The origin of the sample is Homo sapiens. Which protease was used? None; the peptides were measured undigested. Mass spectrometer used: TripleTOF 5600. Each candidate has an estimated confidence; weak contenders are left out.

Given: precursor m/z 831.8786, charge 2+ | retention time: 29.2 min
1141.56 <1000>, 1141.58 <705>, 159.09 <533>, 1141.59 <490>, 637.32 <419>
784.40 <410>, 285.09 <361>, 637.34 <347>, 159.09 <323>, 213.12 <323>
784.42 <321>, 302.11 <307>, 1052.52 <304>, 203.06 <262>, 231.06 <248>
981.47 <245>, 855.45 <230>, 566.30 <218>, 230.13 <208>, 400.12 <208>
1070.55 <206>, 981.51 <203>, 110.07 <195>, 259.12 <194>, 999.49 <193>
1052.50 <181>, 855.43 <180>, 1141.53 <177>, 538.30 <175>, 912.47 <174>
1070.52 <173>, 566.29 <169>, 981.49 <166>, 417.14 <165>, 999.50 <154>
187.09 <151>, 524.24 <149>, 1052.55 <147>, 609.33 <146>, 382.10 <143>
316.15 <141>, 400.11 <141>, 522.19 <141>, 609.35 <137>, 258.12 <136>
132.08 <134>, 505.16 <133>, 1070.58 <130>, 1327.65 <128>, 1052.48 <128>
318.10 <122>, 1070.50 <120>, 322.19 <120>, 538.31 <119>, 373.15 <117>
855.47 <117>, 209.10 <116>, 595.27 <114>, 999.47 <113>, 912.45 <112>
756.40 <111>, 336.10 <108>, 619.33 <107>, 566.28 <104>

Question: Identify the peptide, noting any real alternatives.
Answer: LSDLHAFAGSAAWDDS (prob. 0.99)

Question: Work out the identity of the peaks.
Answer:
b12 1141.56
Imm-W 159.09
b6 637.32
b7 784.40
b11-H2O 1052.52
y2-H2O 203.06
b10-H2O 981.47
Imm-H 110.07
b10 999.49
b8 855.43
a5 538.30
b11 1070.52
b5 566.29
int(WDD) 417.14
a6 609.33
b3 316.15
b13 1327.65
y3-H2O 318.10
int(LHA) 322.19
int(AWD) 373.15
b9 912.45
a7 756.40
y3 336.10

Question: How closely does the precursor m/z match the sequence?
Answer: The calculated m/z comes out at 831.8734, for an error of +6.3 ppm.

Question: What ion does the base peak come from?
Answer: m/z 1141.56: b12, the first 12 residues (LSDLHAFAGSAA), charge 1+.

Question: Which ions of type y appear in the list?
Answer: y3.